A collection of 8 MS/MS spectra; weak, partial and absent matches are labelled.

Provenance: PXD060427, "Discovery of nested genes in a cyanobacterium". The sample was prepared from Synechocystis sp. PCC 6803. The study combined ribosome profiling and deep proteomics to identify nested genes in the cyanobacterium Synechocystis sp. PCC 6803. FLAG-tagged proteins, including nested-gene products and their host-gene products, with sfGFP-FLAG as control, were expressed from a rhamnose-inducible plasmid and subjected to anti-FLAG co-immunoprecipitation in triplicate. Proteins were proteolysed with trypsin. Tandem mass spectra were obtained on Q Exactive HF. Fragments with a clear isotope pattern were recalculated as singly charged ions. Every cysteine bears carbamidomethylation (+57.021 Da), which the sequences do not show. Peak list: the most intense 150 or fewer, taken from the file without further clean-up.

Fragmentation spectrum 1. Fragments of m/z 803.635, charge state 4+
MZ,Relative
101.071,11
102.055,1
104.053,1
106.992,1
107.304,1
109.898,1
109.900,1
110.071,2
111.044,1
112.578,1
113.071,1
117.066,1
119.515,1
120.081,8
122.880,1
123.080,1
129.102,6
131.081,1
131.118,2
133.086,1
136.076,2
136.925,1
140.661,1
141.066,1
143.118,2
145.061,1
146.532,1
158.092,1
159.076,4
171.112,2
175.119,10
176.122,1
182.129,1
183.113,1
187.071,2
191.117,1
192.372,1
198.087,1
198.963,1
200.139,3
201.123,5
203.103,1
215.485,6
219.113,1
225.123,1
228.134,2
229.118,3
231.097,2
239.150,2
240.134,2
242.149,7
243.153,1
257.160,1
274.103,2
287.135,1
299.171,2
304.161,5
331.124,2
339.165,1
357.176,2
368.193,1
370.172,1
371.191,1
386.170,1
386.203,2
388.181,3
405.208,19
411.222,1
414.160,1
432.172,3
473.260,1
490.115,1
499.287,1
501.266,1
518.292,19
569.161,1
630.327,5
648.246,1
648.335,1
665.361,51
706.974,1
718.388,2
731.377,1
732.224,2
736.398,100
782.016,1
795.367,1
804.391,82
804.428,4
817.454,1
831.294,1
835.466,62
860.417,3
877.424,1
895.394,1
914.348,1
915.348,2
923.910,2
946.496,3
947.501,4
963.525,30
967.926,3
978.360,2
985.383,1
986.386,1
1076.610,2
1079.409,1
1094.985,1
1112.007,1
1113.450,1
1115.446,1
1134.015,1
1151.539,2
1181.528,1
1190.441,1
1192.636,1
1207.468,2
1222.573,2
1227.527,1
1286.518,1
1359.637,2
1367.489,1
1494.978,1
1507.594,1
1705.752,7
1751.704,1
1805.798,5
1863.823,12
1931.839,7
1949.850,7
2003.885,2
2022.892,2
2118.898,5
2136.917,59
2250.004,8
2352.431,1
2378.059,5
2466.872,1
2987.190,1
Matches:
1) KQELMTEYQAHETDTGSADLQVAFLTER, 99%
Elemental formula: C137H215N37O50S; Calculated mass: 3210.5139 Da
Ions assigned:
101.071: immonium Q
102.055: immonium E
104.053: immonium M
110.071: immonium H
117.066: int(GS-CO)
120.081: b2-H2O²⁺
131.081: int(TG-CO)
136.076: immonium Y
141.066: int(TG-H2O)
143.118: int(VA-CO)
145.061: int(GS)
158.092: y1-NH3
159.076: int(TG)
171.112: int(VA)
175.119: y1
176.122: y1 isotope
187.071: int(AD)
191.117: int(AF-CO)
200.139: int(QV-CO)
201.123: int(DL-CO)
203.103: int(TE-CO)
219.113: int(AF)
228.134: int(QV)
229.118: int(DL)
231.097: int(TE)
239.150: b2-H2O
240.134: b2-NH3
242.149: int(LQ)
243.153: int(LQ) isotope
257.160: b2
274.103: int(DTG)
287.135: y2-NH3
299.171: int(QVA)
304.161: y2
331.124: int(GSAD)
357.176: int(DLQ)
368.193: b3-H2O
371.191: int(QEL)
386.203: b3
388.181: y3-NH3
405.208: y3
473.260: y8-H2O²⁺
499.287: b4
501.266: y4-NH3
518.292: y4
630.327: b5
648.335: y5-NH3
665.361: y5
718.388: y6-H2O
731.377: b6
736.398: y6
795.367: b13²⁺
817.454: y7-H2O
835.466: y7
860.417: b7
946.496: y8-NH3
963.525: y8
1076.610: y9
1151.539: b9
1222.573: b10
1359.637: b11
1805.798: b15
1931.839: b17-H2O
1949.850: b17
2118.898: b19-NH3

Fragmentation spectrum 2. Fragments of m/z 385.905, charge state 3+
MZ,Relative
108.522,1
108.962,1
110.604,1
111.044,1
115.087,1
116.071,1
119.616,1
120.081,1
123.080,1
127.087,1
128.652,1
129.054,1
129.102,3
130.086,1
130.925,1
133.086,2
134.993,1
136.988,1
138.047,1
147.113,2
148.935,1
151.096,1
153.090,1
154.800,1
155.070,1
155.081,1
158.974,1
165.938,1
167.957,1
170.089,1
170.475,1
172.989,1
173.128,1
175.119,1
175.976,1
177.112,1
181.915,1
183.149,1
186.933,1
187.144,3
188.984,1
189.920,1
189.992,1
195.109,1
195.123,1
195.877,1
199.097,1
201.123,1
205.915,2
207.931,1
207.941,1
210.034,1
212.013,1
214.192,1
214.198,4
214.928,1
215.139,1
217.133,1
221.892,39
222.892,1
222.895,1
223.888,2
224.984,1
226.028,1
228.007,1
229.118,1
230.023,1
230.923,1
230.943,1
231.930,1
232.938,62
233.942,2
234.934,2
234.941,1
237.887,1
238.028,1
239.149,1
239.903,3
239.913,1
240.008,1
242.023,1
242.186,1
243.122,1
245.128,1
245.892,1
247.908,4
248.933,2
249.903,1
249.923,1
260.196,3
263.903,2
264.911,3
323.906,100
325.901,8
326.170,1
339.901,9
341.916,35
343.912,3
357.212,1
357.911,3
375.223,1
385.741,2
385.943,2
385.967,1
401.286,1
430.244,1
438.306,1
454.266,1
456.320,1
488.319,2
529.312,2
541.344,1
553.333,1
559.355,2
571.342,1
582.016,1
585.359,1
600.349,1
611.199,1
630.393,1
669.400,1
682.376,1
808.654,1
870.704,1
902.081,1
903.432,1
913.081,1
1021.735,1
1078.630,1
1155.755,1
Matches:
1) TIKLDPIDLK, 65%
Ions assigned:
129.102: y1-H2O
130.086: y1-NH3
147.113: y1
187.144: a2
215.139: b2
242.186: y2-H2O
260.196: y2
357.212: y3-H2O
375.223: y3
438.306: b4-H2O
456.320: b4
553.333: b5-H2O
571.342: b5
585.359: y5
682.376: y6-H2O

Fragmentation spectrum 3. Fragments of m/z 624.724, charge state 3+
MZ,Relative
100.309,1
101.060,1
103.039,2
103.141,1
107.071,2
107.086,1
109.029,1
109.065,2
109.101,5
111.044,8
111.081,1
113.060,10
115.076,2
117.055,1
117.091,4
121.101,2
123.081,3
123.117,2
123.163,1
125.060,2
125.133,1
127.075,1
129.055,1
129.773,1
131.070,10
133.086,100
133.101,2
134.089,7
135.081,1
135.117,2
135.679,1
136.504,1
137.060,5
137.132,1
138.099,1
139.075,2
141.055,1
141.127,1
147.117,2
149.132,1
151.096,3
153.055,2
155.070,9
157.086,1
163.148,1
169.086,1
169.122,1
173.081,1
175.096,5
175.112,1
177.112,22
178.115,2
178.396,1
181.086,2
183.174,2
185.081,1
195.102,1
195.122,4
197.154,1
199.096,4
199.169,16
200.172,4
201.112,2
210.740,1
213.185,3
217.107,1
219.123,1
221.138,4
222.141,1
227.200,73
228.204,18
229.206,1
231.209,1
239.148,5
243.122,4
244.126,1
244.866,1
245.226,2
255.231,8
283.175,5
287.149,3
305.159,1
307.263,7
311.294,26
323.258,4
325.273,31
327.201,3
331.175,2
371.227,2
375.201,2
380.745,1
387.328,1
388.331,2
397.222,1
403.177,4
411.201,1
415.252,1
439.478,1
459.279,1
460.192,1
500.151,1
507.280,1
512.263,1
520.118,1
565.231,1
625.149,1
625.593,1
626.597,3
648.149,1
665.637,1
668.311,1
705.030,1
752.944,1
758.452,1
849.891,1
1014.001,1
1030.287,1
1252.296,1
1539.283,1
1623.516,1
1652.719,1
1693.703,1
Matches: unknown

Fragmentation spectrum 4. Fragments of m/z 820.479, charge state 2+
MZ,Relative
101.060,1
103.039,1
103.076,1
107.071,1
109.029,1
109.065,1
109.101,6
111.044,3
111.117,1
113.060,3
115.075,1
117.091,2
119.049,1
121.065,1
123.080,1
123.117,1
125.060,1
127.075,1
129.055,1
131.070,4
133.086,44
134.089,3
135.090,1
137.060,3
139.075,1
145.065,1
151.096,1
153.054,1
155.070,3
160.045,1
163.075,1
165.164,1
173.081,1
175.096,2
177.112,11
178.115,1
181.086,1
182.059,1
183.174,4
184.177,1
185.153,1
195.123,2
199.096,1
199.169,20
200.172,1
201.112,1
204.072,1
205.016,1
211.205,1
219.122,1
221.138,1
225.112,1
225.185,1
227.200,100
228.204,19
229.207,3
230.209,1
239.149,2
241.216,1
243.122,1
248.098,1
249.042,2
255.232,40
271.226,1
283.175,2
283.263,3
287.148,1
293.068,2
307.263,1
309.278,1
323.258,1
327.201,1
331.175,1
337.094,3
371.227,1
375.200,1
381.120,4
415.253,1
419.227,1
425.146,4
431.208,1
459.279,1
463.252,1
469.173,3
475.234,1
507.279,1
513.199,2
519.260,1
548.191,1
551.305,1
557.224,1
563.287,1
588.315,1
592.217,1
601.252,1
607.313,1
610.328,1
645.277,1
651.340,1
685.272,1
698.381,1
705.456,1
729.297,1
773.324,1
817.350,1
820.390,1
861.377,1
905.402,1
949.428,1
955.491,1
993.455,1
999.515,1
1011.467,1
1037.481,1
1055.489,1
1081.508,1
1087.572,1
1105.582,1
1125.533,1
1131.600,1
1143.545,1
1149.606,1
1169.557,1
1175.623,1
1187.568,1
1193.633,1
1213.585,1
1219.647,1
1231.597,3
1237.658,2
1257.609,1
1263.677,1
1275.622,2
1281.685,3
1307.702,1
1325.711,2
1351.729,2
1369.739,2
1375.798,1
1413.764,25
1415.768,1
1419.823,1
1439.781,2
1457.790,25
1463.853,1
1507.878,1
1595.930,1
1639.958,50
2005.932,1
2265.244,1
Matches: unknown

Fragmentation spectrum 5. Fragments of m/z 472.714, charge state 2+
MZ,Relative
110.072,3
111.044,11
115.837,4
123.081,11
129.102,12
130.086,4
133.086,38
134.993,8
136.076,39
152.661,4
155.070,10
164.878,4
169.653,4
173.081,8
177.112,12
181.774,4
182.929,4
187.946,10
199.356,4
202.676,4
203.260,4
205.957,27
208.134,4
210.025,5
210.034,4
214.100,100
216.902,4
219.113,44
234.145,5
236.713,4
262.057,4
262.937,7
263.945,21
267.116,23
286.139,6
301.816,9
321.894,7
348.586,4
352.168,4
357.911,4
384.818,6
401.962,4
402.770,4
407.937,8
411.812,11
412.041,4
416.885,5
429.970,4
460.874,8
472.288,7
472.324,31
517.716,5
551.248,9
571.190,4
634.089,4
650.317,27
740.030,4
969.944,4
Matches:
1) YMVDAMSK, 70%
Ions assigned:
129.102: y1-H2O
130.086: y1-NH3
136.076: immonium Y
234.145: y2
267.116: a2
551.248: y5
650.317: y6

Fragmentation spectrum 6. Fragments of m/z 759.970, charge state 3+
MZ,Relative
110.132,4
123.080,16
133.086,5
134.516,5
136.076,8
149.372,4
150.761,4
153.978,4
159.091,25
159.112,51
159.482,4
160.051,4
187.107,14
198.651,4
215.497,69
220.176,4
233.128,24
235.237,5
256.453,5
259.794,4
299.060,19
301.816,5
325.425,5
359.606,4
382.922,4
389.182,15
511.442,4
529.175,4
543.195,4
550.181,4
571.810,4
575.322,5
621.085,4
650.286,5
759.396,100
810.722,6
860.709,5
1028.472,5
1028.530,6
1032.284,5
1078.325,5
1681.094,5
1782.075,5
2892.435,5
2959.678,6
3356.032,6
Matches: no reliable match

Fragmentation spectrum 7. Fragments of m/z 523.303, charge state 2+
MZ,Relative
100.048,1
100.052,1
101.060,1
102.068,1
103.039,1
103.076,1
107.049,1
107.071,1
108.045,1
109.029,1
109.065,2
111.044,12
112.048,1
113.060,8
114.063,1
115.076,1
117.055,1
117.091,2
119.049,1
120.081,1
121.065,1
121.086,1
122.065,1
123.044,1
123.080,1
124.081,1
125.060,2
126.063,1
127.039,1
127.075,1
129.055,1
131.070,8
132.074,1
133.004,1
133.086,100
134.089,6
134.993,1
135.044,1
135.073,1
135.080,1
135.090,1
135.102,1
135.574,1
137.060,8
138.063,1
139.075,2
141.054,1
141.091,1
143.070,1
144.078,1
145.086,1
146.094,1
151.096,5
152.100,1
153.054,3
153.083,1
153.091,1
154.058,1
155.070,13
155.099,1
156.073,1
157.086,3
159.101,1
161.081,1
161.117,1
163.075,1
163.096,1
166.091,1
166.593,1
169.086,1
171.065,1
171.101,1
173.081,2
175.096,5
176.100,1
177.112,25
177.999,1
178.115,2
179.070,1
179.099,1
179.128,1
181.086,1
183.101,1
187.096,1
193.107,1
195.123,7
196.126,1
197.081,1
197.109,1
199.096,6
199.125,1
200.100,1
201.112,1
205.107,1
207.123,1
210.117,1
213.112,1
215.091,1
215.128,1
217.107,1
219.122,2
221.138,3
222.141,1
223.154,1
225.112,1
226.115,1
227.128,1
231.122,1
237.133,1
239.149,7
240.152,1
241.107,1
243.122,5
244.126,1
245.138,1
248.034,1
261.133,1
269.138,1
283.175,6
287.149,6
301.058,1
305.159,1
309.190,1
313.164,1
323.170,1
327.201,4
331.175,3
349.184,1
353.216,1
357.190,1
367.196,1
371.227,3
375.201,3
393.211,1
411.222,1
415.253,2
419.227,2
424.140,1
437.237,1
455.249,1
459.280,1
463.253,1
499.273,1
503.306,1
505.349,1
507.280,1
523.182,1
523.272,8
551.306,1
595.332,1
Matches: unidentified

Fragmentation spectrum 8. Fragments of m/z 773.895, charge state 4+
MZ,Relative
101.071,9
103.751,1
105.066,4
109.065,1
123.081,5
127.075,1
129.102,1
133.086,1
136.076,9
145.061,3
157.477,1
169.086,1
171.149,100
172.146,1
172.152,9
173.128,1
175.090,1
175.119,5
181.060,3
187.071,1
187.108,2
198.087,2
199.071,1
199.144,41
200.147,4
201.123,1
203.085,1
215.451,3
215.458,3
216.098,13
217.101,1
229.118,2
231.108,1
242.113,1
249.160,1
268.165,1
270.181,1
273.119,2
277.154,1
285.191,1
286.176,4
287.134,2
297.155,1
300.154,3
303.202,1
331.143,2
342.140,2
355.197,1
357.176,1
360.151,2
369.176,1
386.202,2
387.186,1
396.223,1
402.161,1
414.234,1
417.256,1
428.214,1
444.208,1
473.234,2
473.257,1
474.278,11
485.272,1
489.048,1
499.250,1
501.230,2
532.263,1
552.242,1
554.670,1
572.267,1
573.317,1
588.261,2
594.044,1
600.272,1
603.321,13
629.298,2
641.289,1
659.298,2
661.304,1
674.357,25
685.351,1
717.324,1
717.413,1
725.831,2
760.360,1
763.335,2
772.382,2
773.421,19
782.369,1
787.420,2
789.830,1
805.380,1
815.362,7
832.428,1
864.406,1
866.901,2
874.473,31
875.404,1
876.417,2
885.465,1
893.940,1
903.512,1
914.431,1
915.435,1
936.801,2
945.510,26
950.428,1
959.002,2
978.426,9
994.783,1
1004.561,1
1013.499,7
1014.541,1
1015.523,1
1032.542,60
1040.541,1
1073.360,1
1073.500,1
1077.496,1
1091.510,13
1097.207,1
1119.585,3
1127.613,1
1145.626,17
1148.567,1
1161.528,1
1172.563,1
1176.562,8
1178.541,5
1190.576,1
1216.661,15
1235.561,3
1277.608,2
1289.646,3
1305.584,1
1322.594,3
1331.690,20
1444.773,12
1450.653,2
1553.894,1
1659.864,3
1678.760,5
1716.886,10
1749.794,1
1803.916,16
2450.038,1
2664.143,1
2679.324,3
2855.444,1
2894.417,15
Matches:
1) VVSQADARGEYLSGSQLDALSATVAEGNKR, 99%
Elemental formula: C129H214N40O48; Calculated mass: 3091.5534 Da
Ions assigned:
101.071: immonium Q
136.076: immonium Y
145.061: int(SG)
171.149: a2
172.152: a2 isotope
173.128: int(LS-CO)
175.119: y1
187.071: int(AD)
187.108: int(VS)
198.087: int(SQ-H2O)
199.144: b2
200.147: b2 isotope
201.123: int(LS)
216.098: int(SQ)
217.101: int(SQ) isotope
229.118: int(LD)
249.160: int(YL-CO)
268.165: b3-H2O
273.119: int(GSQ)
277.154: int(YL)
286.176: b3
287.134: int(SQA)
300.154: int(LDA)
357.176: int(QLD)
360.151: int(SGSQ)
386.202: int(VSQA)
387.186: int(DALS)
396.223: b4-H2O
402.161: int(SQAD)
414.234: b4
417.256: y3
428.214: int(QLDA)
444.208: int(SQLD)
473.257: y9²⁺
474.278: y4
485.272: b5
573.317: y11²⁺
603.321: y5
674.357: y6
874.473: y8
945.510: y9
959.002: y19²⁺
1013.499: b10
1014.541: y10-H2O
1015.523: y10-NH3
1032.542: y10
1040.541: y20²⁺
1127.613: y11-H2O
1145.626: y11
1148.567: a11
1176.562: b11
1216.661: y12
1289.646: b12
1331.690: y13
1444.773: y14
1659.864: y16
1716.886: y17
1803.916: y18
2679.324: y26
2894.417: y28